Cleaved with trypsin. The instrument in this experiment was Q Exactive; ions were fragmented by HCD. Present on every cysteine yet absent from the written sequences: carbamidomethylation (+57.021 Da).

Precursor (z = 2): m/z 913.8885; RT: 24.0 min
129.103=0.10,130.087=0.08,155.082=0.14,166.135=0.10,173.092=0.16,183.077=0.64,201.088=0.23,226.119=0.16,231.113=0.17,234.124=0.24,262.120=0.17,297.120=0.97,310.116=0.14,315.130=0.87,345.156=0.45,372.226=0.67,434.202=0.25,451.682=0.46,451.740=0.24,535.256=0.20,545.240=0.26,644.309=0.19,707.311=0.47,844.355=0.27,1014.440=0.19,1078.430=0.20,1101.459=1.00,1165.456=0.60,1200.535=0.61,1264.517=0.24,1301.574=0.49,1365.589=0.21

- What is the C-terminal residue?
  Lysine (K)

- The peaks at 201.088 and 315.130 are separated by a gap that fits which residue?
  The separation is 114.042, consistent with asparagine (N) at residue mass 114.043.

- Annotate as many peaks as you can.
  y3 +PQK (372.226), y4 +M[Dioxidation] (535.256), y6 +GD (707.311), y7 +H (844.355), y9 +SM[Oxidation] (1078.430), y10 +S (1165.456), y11 +V (1264.517), y12 +T (1365.589), b2 +EA (201.088), b3 +N (315.130), y1-H2O (129.103), y1-NH3 (130.087), y9-CH4SO (1014.440), y10-CH4SO (1101.459), y11-CH4SO (1200.535), y12-CH4SO (1301.574), b2-H2O (183.077), b3-H2O (297.120), b5-H2O (545.240), b6-H2O (644.309), a2 (173.092), int PQ (226.119), int NF-CO (234.124), int NF (262.120), int HGD (310.116), int ANFT (434.202)

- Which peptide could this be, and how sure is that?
  EANFTVSSM[Oxidation]HGDM[Dioxidation]PQK, 90%

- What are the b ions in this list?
  b2 and b3.

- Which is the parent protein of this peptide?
  Eukaryotic initiation factor 4A-III (EIF4A3, P38919), residues 299 to 314.